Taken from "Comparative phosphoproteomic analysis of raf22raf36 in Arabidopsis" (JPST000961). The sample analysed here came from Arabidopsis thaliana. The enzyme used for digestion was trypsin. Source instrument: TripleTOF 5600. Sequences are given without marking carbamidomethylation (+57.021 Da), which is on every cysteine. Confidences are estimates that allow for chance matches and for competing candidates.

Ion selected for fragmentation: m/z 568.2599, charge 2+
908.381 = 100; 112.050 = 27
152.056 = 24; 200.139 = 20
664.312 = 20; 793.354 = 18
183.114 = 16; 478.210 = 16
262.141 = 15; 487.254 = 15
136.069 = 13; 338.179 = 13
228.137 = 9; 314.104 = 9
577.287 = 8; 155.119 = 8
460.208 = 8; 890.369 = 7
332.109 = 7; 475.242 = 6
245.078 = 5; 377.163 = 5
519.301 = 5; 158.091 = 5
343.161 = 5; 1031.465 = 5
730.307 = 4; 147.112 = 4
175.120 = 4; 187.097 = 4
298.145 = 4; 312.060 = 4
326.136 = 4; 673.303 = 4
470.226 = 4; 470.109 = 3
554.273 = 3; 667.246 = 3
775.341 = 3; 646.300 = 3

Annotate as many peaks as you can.
147.112	y1 +K
262.141	y2 +D
377.163	y3 +D
478.210	y4 +T
577.287	y5 +V
664.312	y6 +S
793.354	y7 +E
908.381	y8 +D
228.137	b2 +NL
343.161	b3 +D
460.208	y4-H2O
646.300	y6-H2O
775.341	y7-H2O
890.369	y8-H2O
326.136	b3-NH3
200.139	a2
245.078	DE internal
332.109	DES internal

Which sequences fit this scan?
NLDESVTDDK [secure, 99%]